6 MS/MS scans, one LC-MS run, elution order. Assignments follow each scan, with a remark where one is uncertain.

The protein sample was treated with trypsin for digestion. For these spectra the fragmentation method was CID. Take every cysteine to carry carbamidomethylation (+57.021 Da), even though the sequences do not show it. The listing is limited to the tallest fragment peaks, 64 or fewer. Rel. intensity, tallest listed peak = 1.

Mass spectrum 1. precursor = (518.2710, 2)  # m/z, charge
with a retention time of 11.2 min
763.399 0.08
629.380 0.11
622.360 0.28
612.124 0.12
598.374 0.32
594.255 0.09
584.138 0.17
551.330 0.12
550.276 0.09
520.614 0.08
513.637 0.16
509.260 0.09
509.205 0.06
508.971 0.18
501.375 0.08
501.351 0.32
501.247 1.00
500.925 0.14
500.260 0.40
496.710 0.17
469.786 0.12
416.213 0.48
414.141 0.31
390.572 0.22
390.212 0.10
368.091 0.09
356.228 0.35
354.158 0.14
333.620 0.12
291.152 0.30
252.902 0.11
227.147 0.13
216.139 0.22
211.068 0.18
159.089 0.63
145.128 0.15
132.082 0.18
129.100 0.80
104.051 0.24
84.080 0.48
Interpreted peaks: imm K-NH3 84.080; imm M 104.051; y1-H2O 129.100; y4 416.213
Suggested sequence: KMLTGSGDPK picked at isotope +2
Chance of being right: 40%
Measured neutral mass: 1034.527 Da (M+2 peak)

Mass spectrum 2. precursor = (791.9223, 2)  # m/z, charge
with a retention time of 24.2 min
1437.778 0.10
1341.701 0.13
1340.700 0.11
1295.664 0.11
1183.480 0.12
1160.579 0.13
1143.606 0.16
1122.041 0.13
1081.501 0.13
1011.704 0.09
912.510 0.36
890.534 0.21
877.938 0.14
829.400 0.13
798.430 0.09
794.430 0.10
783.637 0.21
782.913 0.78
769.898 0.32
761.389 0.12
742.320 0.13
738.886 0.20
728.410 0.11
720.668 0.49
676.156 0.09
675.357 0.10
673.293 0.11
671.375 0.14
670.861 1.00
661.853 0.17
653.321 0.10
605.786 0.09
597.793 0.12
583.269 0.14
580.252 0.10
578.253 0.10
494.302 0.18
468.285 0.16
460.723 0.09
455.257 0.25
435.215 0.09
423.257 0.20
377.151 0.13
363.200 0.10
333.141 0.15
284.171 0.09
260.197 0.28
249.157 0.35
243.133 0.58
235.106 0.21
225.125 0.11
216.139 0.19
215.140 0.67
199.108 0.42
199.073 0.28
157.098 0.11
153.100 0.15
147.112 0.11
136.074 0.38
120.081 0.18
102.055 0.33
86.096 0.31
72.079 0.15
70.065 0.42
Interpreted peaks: imm P 70.065; imm V 72.079; imm L/I 86.096; a1 102.055; imm Y 136.074; y1 147.112; internal-PT 199.108; a2 215.140; b2-H2O 225.125; internal-AY 235.106; b2 243.133; y2 260.197; y3 423.257; internal-PLVSA 468.285; y4 494.302; y12-H2O²⁺ 661.853; y12²⁺ 670.861; precursor-H2O²⁺ 782.913; y8 890.534; b11 1160.579; y12 1340.700; y12 M+1 1341.701
Suggested sequence: ELPTETPLVSAYLK + a sodium ion in place of a proton (+21.982 Da) (site open)
Chance of being right: 40%
Measured neutral mass: 1581.830 Da

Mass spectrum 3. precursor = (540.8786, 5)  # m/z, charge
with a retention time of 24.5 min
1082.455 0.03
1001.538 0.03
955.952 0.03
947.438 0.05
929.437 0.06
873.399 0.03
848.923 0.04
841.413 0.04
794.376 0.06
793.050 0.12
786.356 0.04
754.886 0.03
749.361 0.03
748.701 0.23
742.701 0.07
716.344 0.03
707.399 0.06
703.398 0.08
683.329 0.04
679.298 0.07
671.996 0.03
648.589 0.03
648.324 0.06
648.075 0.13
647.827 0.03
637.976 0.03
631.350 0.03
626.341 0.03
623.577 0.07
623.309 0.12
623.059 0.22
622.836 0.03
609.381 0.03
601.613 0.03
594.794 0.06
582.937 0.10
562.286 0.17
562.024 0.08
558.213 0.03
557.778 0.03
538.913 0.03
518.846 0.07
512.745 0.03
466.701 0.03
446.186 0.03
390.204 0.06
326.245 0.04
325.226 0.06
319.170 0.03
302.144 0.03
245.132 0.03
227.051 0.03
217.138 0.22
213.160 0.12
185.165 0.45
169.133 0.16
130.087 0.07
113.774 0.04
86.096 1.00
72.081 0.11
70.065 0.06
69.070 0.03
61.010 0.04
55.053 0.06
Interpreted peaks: imm P 70.065; imm V 72.081; imm L/I 86.096; a2 185.165; b2 213.160; internal-LM-CO 217.138; internal-LM 245.132; y3-NH3 302.144; y3 319.170; b3 326.245; y4 390.204; y6 631.350; y18³⁺ 683.329; y19³⁺ 716.344; y20³⁺ 748.701; y13²⁺ 754.886; b15-H2O²⁺ 841.413; y17-NH3²⁺ 947.438; y17²⁺ 955.952; y9 1001.538
Suggested sequence: IVLMPVHTDADIDKIQLEIQAGSR with a calcium ion in place of two protons (+37.947 Da) (unlocalised)
Chance of being right: 40%
Measured neutral mass: 2699.357 Da

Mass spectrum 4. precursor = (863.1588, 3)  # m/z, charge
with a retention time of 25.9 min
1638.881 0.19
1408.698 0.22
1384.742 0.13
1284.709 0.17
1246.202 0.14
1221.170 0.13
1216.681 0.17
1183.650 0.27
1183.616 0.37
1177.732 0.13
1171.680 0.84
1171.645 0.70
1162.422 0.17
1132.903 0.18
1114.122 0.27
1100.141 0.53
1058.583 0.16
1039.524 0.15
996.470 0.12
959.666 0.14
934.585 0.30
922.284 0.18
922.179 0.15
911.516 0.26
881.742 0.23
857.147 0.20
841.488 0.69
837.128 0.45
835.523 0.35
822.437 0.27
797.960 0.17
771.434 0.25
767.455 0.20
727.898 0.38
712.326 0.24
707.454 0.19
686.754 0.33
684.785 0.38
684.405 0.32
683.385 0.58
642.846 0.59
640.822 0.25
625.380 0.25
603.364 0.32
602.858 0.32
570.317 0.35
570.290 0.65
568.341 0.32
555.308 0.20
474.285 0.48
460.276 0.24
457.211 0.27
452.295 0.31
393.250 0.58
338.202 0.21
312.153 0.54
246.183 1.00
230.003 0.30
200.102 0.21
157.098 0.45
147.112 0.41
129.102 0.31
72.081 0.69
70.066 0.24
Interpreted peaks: imm P 70.066; imm V 72.081; a2 129.102; y1 147.112; b2 157.098; internal-QA 200.102; y2 246.183; y4 474.285; b13²⁺ 602.858; b13²⁺ M+1 603.364; b7 625.380; y12²⁺ 642.846; y13-H2O²⁺ 683.385; y14²⁺ 727.898; y7 767.455; b9 835.523; precursor-H2O³⁺ 857.147; b10 934.585; b23²⁺ 1114.122; b24²⁺ 1171.645; y23-H2O²⁺ 1171.680; y11 1183.650; b25²⁺ 1221.170
Suggested sequence: GVAGALRPLVQAAVTPAPEPPVLDVK, carrying a sodium ion in place of a proton (+21.982 Da) at an undetermined site
Chance of being right: 90%
Measured neutral mass: 2586.455 Da

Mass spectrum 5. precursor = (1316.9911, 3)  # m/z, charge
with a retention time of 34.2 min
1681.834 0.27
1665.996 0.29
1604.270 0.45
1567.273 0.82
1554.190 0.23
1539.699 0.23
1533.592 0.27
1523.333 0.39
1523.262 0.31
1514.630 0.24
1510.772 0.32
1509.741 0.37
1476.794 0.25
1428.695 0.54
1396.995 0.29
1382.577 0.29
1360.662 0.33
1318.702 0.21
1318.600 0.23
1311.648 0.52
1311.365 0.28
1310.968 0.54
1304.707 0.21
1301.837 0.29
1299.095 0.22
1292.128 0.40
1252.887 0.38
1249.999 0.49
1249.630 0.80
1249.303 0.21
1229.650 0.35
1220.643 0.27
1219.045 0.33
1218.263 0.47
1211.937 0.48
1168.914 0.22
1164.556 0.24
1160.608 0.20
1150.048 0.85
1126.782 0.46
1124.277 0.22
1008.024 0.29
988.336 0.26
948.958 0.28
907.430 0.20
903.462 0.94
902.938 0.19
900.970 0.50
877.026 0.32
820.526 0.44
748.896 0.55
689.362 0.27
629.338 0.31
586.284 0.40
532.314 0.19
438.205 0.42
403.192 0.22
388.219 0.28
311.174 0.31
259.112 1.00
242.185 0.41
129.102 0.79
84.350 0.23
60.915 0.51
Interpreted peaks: y6 689.362; y15²⁺ 902.938; b19²⁺ 1008.024; y11 1229.650; y33³⁺ 1249.303; y33³⁺ M+1 1249.630; precursor-NH3³⁺ 1310.968; b27²⁺ 1509.741; y28²⁺ 1604.270
Suggested sequence: SDLKPSLYVHTVATMGVNTEYFQHAVEIQGEVQTR picked at isotope +1
Chance of being right: 20%
Other possibilities: SDLKPSLYVHTVATMGVNTEYFQ[Deamidated]HAVEIQGEVQTR (15%)
The 1 Da shift has two readings: isotope or deamidation.
Measured neutral mass: 3947.951 Da (M+1 peak)

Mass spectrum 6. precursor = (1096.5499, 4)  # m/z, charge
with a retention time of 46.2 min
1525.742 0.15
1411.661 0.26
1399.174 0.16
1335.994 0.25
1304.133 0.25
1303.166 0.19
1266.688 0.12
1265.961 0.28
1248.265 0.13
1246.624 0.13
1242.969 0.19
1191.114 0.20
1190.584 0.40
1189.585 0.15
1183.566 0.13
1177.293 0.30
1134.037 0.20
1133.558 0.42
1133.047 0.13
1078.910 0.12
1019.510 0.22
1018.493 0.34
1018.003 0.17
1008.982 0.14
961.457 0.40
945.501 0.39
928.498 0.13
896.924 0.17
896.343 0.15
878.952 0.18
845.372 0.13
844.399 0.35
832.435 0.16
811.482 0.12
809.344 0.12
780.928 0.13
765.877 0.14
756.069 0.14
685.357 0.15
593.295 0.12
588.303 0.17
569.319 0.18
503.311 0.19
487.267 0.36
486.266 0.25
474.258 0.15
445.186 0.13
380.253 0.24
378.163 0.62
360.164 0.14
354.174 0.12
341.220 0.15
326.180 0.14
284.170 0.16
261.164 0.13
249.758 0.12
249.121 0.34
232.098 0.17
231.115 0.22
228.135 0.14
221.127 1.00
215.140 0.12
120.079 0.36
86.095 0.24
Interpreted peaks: imm L/I 86.095; imm F 120.079; internal-LT 215.140; a2 221.127; internal-NL 228.135; b2-H2O 231.115; b2 249.121; y2 284.170; b3 378.163; internal-LGCN 445.186; internal-PFLQ 486.266; b5 588.303; b6 685.357; b7 832.435; y14²⁺ 844.399; b8 945.501; y16²⁺ 961.457; y17-H2O²⁺ 1008.982; y17²⁺ 1018.003; y19²⁺ 1133.047; y9 1183.566; y20²⁺ 1189.585; y32³⁺ 1265.961; y22²⁺ 1303.166; y34³⁺ 1335.994; y24²⁺ 1411.661; y26²⁺ 1525.742
Suggested sequence: TFEPLPFLQFIN[Deamidated]LGCNLLTELSFGTFQAWHGMQFLHK
Chance of being right: 40%
Other possibilities: TFEPLPFLQFINLGCNLLTELSFGTFQAWHGMQFLHK picked at isotope +1 (25%); TFEPLPFLQ[Deamidated]FINLGCNLLTELSFGTFQAWHGMQFLHK (10%); TFEPLPFLQFINLGCN[Deamidated]LLTELSFGTFQAWHGMQFLHK (10%)
Measured neutral mass: 4382.170 Da